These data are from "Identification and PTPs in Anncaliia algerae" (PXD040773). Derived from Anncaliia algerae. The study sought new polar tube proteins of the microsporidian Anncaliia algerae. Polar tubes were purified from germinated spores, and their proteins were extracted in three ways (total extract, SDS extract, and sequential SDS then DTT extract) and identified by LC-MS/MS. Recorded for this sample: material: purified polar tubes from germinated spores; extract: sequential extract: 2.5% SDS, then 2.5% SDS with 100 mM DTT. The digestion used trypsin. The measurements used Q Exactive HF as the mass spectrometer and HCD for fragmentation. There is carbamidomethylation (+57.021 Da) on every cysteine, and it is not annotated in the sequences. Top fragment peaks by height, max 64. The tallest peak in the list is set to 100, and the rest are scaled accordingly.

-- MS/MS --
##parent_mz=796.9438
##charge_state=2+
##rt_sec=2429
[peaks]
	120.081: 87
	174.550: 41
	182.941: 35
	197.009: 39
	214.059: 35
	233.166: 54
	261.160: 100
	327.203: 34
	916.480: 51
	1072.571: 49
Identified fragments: 916.480: y10, 1072.571: y12 +GV, 261.160: b2 +FL, 233.166: a2, 327.203: internal-LGVG, 120.081: imm. F
Best candidate: FLFLGVGISGGELGAR
Posterior probability: 60%
Measured neutral mass: 1591.873 Da